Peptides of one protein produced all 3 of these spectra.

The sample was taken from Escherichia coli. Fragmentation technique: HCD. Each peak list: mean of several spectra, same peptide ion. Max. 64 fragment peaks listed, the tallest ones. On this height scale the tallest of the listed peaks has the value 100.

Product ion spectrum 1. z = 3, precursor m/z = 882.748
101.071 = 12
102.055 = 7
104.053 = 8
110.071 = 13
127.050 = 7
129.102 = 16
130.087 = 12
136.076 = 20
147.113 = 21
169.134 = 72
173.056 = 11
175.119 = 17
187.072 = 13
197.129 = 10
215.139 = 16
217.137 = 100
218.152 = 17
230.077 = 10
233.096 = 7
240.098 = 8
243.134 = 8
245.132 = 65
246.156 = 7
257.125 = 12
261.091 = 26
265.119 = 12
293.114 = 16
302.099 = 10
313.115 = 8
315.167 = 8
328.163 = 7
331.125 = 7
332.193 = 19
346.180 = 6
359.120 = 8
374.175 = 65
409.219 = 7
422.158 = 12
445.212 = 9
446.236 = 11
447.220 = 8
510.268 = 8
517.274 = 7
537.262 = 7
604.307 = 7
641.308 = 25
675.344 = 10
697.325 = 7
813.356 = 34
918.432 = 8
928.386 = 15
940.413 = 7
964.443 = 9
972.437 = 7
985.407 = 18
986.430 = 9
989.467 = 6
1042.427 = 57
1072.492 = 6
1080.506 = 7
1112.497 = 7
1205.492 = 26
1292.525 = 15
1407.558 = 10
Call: LMEIAQQQHAQQQTAGADASANNAK with a sodium ion in place of a proton (+21.982 Da) (unlocalised)
Probability correct: 99%
Other possibilities: none
Peak labels: 101.071 (imm. Q), 102.055 (imm. E), 104.053 (imm. M), 110.071 (imm. H), 129.102 (y1-H2O), 130.087 (y1-NH3), 147.113 (y1), 217.137 (a2), 218.152 (y2), 245.132 (b2), 315.167 (y3-NH3), 328.163 (AQQ internal), 332.193 (y3), 346.180 (a3), 374.175 (b3), 445.212 (MEIA internal), 446.236 (y4), 517.274 (y5), 604.307 (y6), 675.344 (y7), 940.413 (y10), 972.437 (y19-NH3++), 1112.497 (y12)

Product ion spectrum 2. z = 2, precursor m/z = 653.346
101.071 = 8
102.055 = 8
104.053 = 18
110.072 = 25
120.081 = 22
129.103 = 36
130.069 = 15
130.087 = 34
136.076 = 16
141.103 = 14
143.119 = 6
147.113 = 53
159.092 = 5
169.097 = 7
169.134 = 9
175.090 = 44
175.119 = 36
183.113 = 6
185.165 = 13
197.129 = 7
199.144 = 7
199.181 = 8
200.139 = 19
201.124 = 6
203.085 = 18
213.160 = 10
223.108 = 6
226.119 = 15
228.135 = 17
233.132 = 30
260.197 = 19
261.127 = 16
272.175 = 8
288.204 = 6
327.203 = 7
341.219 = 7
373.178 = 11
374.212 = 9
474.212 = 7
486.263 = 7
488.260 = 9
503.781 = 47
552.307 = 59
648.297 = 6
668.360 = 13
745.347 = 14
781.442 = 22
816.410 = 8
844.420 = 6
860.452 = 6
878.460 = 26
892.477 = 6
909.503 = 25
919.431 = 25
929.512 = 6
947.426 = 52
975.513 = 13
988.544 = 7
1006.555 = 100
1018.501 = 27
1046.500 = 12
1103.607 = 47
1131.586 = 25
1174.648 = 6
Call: MAPPQISAEVLK and a sodium ion in place of a proton (+21.982 Da), position not fixed by the fragments
Probability correct: 99%
Other possibilities: none
Peak labels: 101.071 (imm. Q), 104.053 (imm. M), 129.103 (y1-H2O), 130.087 (y1-NH3), 141.103 (AP-CO internal), 147.113 (y1), 169.097 (AP internal), 175.090 (a2), 183.113 (IS-H2O internal), 185.165 (VL-CO internal), 201.124 (IS internal), 203.085 (b2), 213.160 (VL internal), 226.119 (PQ internal), 260.197 (y2), 503.781 (y9++), 552.307 (y10++), 648.297 (PQISAE(+21.98) internal), 668.360 (y6), 781.442 (y7), 892.477 (y8-NH3), 909.503 (y8), 919.431 (a9), 947.426 (b9), 988.544 (y9-H2O), 1006.555 (y9), 1018.501 (a10), 1046.500 (b10), 1103.607 (y10), 1174.648 (y11)

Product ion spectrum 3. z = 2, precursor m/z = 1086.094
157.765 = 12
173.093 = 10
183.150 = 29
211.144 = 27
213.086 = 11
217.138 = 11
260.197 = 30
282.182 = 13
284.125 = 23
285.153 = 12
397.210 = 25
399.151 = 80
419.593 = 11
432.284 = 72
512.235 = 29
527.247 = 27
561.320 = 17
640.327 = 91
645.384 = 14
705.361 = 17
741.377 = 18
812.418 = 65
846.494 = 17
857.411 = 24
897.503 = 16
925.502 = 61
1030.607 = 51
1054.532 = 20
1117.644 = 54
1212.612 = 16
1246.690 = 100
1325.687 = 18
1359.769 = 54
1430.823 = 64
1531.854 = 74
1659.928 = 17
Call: LPADDKTAIESALTALETALK
Probability correct: 99%
Other possibilities: none
Peak labels: 173.093 (TA internal), 183.150 (a2), 211.144 (b2), 260.197 (y2), 282.182 (b3), 284.125 (PAD internal), 397.210 (b4), 399.151 (PADD internal), 432.284 (y4), 512.235 (b5), 527.247 (PADDK internal), 561.320 (y5), 640.327 (b6), 705.361 (b14-NH3++), 741.377 (b7), 812.418 (b8), 846.494 (y8), 897.503 (a9), 925.502 (b9), 1030.607 (y10), 1054.532 (b10), 1117.644 (y11), 1212.612 (b12), 1246.690 (y12), 1325.687 (b13), 1359.769 (y13), 1430.823 (y14), 1531.854 (y15), 1659.928 (y16)

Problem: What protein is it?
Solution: Chaperone protein DnaK (dnaK, P0A6Y8).

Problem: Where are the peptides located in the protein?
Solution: MAPPQISAEVLK (110-121), LPADDKTAIESALTALETALK (557-577), LMEIAQQQHAQQQTAGADASANNAK (598-622).

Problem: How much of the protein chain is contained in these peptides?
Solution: Residues covered: 58; residues in the protein: 638; coverage: 9%.